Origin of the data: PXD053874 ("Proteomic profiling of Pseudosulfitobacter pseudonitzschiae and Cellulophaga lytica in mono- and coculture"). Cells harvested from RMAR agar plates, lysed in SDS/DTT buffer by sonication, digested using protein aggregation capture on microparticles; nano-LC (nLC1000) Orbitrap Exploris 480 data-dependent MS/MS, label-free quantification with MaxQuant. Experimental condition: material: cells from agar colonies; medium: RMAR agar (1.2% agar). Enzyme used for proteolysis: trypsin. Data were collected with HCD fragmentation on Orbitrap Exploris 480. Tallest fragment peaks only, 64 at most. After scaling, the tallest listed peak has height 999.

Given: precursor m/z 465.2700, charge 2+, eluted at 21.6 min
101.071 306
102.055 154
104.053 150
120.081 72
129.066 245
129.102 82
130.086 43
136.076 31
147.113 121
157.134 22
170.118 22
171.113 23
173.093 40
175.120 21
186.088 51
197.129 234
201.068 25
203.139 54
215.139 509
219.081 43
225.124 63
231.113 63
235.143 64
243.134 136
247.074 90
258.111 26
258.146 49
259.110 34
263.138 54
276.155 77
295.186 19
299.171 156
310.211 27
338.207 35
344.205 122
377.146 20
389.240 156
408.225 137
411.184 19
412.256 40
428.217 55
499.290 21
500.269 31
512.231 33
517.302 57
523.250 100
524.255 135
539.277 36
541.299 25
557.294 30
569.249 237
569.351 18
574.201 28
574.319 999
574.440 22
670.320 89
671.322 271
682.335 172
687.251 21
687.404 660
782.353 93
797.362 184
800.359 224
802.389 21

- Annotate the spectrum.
  101.071 = Imm-Q, 102.055 = a1, 129.102 = y1-H2O, 130.086 = y1-NH3, 147.113 = y1, 171.113 = internal IG, 186.088 = internal GQ, 215.139 = a2, 225.124 = b2-H2O, 243.134 = b2, 258.146 = y2-H2O, 276.155 = y2, 299.171 = internal IGQ, 338.207 = b3-H2O, 344.205 = y6(2+), 389.240 = y3, 412.256 = internal IIGQ, 428.217 = internal GQLE, 499.290 = y4-H2O, 500.269 = y4-NH3, 517.302 = y4, 541.299 = b5, 557.294 = y5-NH3, 574.319 = y5, 687.404 = y6

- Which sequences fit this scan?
  EIIGQLEK
How sure: 99%
Runners-up: none

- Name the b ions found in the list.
  b2 and b5.